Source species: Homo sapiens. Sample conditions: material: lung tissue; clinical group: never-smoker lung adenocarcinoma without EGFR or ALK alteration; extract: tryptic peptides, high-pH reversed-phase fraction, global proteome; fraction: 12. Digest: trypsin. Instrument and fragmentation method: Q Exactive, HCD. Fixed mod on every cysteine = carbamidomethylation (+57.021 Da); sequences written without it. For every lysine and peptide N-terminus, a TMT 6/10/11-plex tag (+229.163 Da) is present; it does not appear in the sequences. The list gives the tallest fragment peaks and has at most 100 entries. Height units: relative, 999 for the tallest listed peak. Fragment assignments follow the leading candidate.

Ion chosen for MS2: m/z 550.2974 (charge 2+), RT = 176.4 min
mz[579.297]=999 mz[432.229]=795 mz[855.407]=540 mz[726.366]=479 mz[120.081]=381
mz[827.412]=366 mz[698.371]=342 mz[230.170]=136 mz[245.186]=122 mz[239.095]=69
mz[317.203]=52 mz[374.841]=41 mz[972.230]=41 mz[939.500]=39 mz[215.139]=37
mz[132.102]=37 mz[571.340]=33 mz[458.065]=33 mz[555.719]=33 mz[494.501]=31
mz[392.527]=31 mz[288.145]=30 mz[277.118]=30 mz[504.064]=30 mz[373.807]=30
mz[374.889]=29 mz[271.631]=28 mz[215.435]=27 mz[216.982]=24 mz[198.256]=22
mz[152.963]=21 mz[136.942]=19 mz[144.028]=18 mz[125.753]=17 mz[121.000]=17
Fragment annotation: 132.10 -> y1, 245.19 -> y2, 317.20 -> b1, 432.23 -> b2, 579.30 -> b3, 726.37 -> b4, 855.41 -> b5, 698.37 -> a4, 827.41 -> a5, 277.12 -> int. FE, 120.08 -> imm(F), 230.17 -> whole tag
Proposed sequence: SDFFELL [0.98]
PTMs: only the fixed ones | Chemical formula: C50[13C]4H79N8[15N]O15 | Calculated mass: 1098.5800 Da | Error: +0.2 ppm | Matched intensity: 86% | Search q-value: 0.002 | Protein match: Transcription elongation regulator 1 (TCERG1, O14776) | Location: 797-803 | Protein's organism: Homo sapiens | Residues whose order the peaks leave open: none